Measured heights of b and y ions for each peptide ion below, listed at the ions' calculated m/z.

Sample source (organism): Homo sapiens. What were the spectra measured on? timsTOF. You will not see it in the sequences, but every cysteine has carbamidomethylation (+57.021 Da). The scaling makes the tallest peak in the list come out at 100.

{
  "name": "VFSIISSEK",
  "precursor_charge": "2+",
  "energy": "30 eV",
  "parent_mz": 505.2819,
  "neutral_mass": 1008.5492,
  "mz": [763.42, 450.22, 363.19, 910.49, 863.45, 563.30, 334.18, 676.39, 276.16],
  "intensity": [100.00, 89.70, 50.00, 32.81, 31.69, 30.91, 24.80, 24.43, 20.61],
  "ann": ["y7", "y4", "y3", "y8", "b8", "y5", "b3", "y6", "y2"]
}

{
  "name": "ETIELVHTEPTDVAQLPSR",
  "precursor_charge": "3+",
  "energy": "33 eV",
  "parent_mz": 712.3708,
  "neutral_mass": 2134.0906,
  "mz": [671.38, 600.35, 472.29, 542.29, 359.20, 725.87, 896.47, 732.86, 385.73, 775.40, 231.10, 344.18, 768.38, 1052.53, 625.82, 683.33, 822.44, 888.95, 526.77, 586.31, 770.45, 1083.58, 336.20, 411.72, 685.38, 832.41, 1250.63, 953.01, 262.15, 473.22, 923.48, 986.53, 831.94, 1313.67, 575.29, 1535.76, 1365.65, 1003.53, 885.48, 1212.62, 1464.72],
  "intensity": [100.00, 85.45, 72.41, 58.84, 57.62, 55.71, 40.43, 38.26, 35.84, 32.69, 30.52, 28.08, 26.39, 25.66, 24.69, 23.97, 23.00, 21.55, 21.07, 21.07, 18.64, 18.16, 17.92, 17.68, 17.19, 16.22, 15.26, 14.04, 13.81, 13.56, 12.11, 12.11, 11.87, 11.87, 11.62, 11.62, 11.14, 10.41, 7.75, 7.75, 2.18],
  "ann": ["y6", "y5", "y4", "y10²⁺", "y3", "y13²⁺", "y16²⁺", "b13²⁺", "y7²⁺", "y14²⁺", "b2", "b3", "b14²⁺", "b9", "b11²⁺", "b12²⁺", "b7", "b16²⁺", "b9²⁺", "b5", "y7", "y10", "y6²⁺", "b7²⁺", "b6", "b15²⁺", "b11", "y17²⁺", "y2", "b4", "b8", "y9", "y15²⁺", "y12", "b10²⁺", "b14", "b12", "y18²⁺", "y8", "y11", "b13"]
}

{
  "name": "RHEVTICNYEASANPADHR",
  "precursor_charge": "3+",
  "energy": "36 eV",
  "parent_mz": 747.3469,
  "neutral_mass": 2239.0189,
  "mz": [469.73, 823.37, 505.75, 709.34, 595.29, 780.37, 534.25, 766.35, 651.80, 312.18, 730.83, 938.44, 867.41, 859.88, 522.28, 434.21, 736.41, 1067.49, 1373.63, 896.44, 687.32, 423.21, 1010.48],
  "intensity": [100.00, 69.48, 63.48, 61.43, 51.42, 44.97, 42.16, 41.77, 34.55, 33.74, 32.93, 31.32, 28.52, 27.71, 26.10, 23.29, 23.29, 23.29, 20.89, 20.08, 19.27, 18.07, 3.61],
  "ann": ["y9²⁺", "b14²⁺", "b8²⁺", "y6", "y5", "y7", "y10²⁺", "b13²⁺", "b10²⁺", "y2", "b12²⁺", "y9", "y8", "y15²⁺", "b4", "y8²⁺", "b6", "y10", "b11", "b7", "b11²⁺", "b3", "b8"]
}